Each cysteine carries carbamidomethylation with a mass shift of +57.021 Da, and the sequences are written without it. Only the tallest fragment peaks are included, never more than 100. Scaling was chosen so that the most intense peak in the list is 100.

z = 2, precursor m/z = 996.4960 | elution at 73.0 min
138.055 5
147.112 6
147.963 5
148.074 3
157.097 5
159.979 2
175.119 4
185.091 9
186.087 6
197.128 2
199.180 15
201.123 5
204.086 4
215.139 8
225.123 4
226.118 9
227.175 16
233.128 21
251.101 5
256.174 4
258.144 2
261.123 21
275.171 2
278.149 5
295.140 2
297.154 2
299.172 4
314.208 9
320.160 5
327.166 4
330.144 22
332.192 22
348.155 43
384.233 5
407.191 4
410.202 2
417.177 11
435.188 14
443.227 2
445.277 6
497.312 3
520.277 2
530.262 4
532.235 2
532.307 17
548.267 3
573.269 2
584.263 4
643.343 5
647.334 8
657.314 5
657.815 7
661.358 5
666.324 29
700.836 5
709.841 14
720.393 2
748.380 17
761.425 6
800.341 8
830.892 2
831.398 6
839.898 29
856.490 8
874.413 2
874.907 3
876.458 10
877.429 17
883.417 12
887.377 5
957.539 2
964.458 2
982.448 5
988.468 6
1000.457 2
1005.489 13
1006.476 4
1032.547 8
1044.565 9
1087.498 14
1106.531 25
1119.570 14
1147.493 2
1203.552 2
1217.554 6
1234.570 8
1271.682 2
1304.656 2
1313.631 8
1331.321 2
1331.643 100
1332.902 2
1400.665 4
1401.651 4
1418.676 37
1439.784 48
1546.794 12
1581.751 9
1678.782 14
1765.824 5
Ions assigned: y1 +K at 147.112 | y2 +Q at 275.171 | y3 +G at 332.192 | y4 +I at 445.277 | y5 +S at 532.307 | y6 +D at 647.334 | y7 +T at 748.380 | y8 +E at 877.429 | y9 +Q at 1005.489 | y10 +T at 1106.531 | y12 +PQ at 1331.643 | y12²⁺ at 666.324 | y13 +S at 1418.676 | y13²⁺ at 709.841 | y15 +PY at 1678.782 | y15²⁺ at 839.898 | y16 +S at 1765.824 | y16²⁺ at 883.417 | b2 +LL at 227.175 | b3 +S at 314.208 | b6 +PYS at 661.358 | y2-NH3 at 258.144 | y11-NH3 at 1217.554 | y12-H2O at 1313.631 | y12-H2O²⁺ at 657.314 | y12-NH3²⁺ at 657.815 | y13-H2O at 1400.665 | y13-NH3 at 1401.651 | y13-H2O²⁺ at 700.836 | y15-H2O²⁺ at 830.892 | y16-H2O²⁺ at 874.413 | y16-NH3²⁺ at 874.907 | b6-H2O at 643.343 | a2 at 199.180 | int. SP-CO at 157.097 | int. SP at 185.091 | int. GQ at 186.087 | int. LS at 201.123 | int. PQ at 226.118 | int. PY-CO at 233.128 | int. YS at 251.101 | int. PY at 261.123 | int. IGQ at 299.172 | int. PQT at 327.166 | int. SPY-H2O at 330.144 | int. SPY at 348.155 | int. SPYS at 435.188 | int. PYSPQ at 573.269 | int. PQTQE at 584.263
Proposed sequence: LLSPYSPQTQETDSIGQK (prob. 0.99)
Chemical formula: C86H138N22O32
Calculated mass: 1990.9848 Da
Explained intensity: 69%
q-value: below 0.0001
Protein match: Disco-interacting protein 2 homolog B (Dip2b, Q3UH60)
Neutral mass: 1990.977 Da
Order taken from the database: P4-Y5, P7-Q8

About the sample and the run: Organism of origin: Mus musculus. Conditions of this sample: material: whole brain; genotype: microglia-specific Grb2 knockout (Cx3cr1-Cre Grb2 fl/fl); health: hydrocephalus. Cleavage enzyme: trypsin. The spectra come from Q Exactive Plus, and fragmentation was by HCD.